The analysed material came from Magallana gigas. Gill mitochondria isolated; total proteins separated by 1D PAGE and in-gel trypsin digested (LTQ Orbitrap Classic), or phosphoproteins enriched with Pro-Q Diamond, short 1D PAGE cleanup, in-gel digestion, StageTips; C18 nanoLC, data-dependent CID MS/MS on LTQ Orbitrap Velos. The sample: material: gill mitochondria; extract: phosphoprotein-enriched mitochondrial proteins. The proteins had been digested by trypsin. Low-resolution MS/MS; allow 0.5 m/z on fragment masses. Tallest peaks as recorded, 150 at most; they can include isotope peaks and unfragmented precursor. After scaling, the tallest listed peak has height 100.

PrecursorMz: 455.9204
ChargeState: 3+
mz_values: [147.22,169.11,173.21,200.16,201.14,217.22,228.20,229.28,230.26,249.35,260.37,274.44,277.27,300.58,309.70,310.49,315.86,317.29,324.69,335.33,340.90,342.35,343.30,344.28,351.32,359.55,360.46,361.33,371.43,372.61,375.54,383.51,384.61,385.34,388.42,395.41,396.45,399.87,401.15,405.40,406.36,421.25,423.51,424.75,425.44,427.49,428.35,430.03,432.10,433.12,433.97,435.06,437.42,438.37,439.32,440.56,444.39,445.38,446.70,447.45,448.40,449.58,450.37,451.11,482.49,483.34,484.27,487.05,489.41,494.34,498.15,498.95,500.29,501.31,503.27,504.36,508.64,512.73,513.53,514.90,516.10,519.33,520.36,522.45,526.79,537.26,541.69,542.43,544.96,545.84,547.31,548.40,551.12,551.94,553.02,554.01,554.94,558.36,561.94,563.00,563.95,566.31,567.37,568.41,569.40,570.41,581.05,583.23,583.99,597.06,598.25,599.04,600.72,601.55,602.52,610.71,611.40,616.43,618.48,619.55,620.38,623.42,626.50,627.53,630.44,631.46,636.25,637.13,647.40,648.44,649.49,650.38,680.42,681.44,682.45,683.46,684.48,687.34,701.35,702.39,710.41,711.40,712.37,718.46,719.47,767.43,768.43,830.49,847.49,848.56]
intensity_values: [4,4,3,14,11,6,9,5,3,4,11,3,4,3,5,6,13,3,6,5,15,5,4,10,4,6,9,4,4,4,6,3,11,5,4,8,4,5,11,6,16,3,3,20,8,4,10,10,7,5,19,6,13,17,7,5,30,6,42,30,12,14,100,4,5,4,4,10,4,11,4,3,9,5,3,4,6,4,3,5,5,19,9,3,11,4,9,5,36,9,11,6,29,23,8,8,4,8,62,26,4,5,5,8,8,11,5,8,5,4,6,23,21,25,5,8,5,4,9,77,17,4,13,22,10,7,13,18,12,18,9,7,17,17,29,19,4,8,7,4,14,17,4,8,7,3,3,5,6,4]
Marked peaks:
406.36: y3
519.33: y4
648.44: y5
360.46: y6(2+)
433.97: y7(2+)
619.55: y10(2+)
500.29: b4
647.40: b5
718.46: b6
847.49: b7
520.36: y4 M+1
649.49: y5 M+1
848.56: b7 M+1
Shortlist:
  KLEEFAEIMKK (99%)
Modifications: none
Calculated monoisotopic mass: 1364.7374 Da
Mass error: +1.5 ppm
Explained intensity: 13%
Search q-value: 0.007